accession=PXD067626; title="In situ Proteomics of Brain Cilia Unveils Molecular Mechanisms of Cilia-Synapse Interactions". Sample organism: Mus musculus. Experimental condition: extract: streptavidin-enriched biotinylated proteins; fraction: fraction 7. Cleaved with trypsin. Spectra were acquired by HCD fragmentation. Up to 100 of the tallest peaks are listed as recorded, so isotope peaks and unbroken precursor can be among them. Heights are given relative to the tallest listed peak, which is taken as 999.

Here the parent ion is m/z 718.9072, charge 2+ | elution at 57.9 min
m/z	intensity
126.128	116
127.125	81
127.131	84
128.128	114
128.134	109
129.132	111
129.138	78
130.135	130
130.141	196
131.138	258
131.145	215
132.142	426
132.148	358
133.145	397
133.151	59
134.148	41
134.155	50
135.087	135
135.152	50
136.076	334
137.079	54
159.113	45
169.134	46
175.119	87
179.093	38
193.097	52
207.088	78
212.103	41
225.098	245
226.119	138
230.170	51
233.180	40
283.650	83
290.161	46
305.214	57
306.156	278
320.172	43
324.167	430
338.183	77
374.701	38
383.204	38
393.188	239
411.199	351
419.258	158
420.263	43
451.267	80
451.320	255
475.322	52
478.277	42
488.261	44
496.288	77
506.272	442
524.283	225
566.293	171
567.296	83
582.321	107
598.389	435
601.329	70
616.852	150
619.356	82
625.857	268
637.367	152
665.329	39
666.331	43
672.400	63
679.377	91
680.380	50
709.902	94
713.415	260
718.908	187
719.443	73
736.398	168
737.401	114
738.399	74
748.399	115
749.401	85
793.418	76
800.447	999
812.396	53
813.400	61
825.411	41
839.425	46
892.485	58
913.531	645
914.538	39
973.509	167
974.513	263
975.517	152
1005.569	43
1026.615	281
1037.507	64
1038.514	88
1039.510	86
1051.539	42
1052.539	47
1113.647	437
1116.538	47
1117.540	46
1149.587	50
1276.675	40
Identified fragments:
451.320: y1 +K[+304.2071]
598.389: y2 +F
713.415: y3 +D
800.447: y4 +S
913.531: y5 +I
1026.615: y6 +L
1113.647: y7 +S
625.857: y8 2+ +H
324.167: b3 +SVH
411.199: b4 +S
524.283: b5 +L
637.367: b6 +I
839.425: b8 +SD
616.852: y8-H2O 2+
306.156: b3-H2O
393.188: b4-H2O
506.272: b5-H2O
619.356: b6-H2O
159.113: a2
383.204: a4
496.288: a5
709.902: p-H2O 2+
718.908: p 2+
207.088: HS-H2O internal
225.098: HS internal
320.172: HSL-H2O internal
338.183: HSL internal
451.267: HSLI internal
305.214: intact tag
126.128: reporter
127.125: reporter
127.131: reporter
128.128: reporter
128.134: reporter
129.132: reporter
129.138: reporter
130.135: reporter
130.141: reporter
131.138: reporter
131.145: reporter
132.142: reporter
132.148: reporter
133.145: reporter
133.151: reporter
134.148: reporter
134.155: reporter
135.152: reporter
914.538: y5 M+1
Top hit: SVHSLISDFK[+304.2071] (prob. 99%)
Modified residues: a TMTpro tag on K10
Theoretical neutral mass: 1435.7996 Da
Explained intensity: 70%
Bonds covered: 8 of 9
Protein match: Syntaxin-binding protein 1 (Stxbp1, O08599)
Position in protein: 83-92
Measured neutral mass: 1435.800 Da
Order taken from the database: S1-V2